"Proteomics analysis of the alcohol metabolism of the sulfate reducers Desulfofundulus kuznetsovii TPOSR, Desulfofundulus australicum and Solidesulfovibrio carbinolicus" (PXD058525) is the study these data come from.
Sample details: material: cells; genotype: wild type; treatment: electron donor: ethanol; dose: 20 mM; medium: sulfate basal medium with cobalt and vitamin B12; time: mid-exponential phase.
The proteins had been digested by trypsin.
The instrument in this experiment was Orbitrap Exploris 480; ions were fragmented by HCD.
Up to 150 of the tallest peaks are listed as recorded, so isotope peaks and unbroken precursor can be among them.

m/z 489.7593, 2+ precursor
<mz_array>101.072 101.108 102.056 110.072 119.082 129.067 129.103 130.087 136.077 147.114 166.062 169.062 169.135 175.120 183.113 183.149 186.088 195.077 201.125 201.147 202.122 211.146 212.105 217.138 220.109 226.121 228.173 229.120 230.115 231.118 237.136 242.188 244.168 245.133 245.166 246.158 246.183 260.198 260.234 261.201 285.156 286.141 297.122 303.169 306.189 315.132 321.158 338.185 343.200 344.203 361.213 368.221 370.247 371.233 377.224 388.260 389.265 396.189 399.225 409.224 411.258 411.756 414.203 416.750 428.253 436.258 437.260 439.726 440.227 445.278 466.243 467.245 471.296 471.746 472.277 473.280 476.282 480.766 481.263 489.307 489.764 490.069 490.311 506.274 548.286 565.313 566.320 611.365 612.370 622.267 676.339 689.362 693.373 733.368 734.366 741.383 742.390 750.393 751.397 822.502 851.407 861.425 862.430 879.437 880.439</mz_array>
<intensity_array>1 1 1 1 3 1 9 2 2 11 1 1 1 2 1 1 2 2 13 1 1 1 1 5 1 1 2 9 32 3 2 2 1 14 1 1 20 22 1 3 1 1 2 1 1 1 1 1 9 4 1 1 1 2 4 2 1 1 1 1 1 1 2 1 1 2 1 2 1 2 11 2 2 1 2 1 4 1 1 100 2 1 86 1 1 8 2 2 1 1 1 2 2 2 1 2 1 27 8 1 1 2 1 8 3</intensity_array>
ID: VEGQVGAYR
P(correct): 99%
PTMs: none | Theoretical neutral mass: 977.4930 Da | Bond coverage: 8 of 8 | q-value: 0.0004 | Source protein: DNA-binding protein (C3Y92_02770, A0A4P6HY45) | Observed mass: 977.504 Da | Order taken from the database: none
Matched peaks:
175.120,y1
338.185,y2
409.224,y3
466.243,y4
565.313,y5
693.373,y6
750.393,y7
879.437,y8
229.120,b2
286.141,b3
414.203,b4
321.158,y2-NH3
548.286,y5-NH3
676.339,y6-NH3
733.368,y7-NH3
861.425,y8-H2O
396.189,b4-H2O
201.125,a2
285.156,int GQV
297.122,int EGQ-H2O
315.132,int EGQ
101.072,imm(Q)
102.056,imm(E)
136.077,imm(Y)
467.245,y4 isotope
566.320,y5 isotope
734.366,y7-NH3 isotope
751.397,y7 isotope
862.430,y8-H2O isotope
880.439,y8 isotope